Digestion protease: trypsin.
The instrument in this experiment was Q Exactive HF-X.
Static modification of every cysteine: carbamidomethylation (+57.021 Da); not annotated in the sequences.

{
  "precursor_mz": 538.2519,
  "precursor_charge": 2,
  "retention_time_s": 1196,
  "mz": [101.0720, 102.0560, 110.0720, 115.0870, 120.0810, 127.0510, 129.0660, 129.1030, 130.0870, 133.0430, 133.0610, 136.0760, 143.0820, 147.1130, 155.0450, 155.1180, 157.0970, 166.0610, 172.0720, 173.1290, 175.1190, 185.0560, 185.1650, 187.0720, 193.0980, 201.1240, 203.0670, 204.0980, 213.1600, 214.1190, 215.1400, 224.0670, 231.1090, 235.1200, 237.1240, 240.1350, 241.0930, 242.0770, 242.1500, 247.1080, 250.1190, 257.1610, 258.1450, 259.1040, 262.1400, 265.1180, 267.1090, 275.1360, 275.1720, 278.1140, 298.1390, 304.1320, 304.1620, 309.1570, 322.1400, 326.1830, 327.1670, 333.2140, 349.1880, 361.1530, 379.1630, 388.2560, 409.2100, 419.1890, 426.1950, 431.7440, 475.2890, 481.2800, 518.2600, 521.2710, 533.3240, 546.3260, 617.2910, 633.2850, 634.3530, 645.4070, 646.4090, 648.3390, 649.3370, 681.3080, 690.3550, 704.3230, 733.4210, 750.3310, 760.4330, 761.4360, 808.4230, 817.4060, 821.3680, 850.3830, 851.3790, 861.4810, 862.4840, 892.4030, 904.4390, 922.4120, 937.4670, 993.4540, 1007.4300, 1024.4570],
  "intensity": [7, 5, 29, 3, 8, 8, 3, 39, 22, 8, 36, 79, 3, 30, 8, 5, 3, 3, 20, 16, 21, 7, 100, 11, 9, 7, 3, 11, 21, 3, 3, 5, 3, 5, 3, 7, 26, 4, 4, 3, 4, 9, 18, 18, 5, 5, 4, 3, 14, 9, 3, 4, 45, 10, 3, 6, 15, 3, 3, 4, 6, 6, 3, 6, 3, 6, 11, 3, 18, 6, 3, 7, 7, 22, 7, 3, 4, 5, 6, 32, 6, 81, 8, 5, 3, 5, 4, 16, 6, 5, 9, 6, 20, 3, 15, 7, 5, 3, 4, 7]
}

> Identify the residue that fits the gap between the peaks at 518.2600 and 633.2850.
The peaks are 115.0250 apart, matching aspartate (D) with residue mass 115.0269.

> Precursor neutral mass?
1074.489 Da, where the mass equals 2 times (m/z − 1.00728).

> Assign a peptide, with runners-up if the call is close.
GNSIADVDER
Assignment confidence: 99%

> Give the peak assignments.
102.0560 → imm E
155.0450 → b2-17
172.0720 → b2
175.1190 → y1
231.1090 → a3
241.0930 → b3-18
242.0770 → b3-17
259.1040 → b3
304.1620 → y2
409.2100 → y7^2
419.1890 → y3
426.1950 → b5-17
518.2600 → y4
633.2850 → y5
704.3230 → y6
817.4060 → y7
904.4390 → y8

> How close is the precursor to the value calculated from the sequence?
The calculated m/z equals 538.2544; accordingly, the error equals -4.6 ppm.

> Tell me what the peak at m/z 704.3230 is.
m/z 704.3230 corresponds to y6, i.e. the last 6 residues (ADVDER), charge 1+.

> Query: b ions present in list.
b2 and b3.

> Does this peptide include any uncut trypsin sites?
Missed cleavages: none.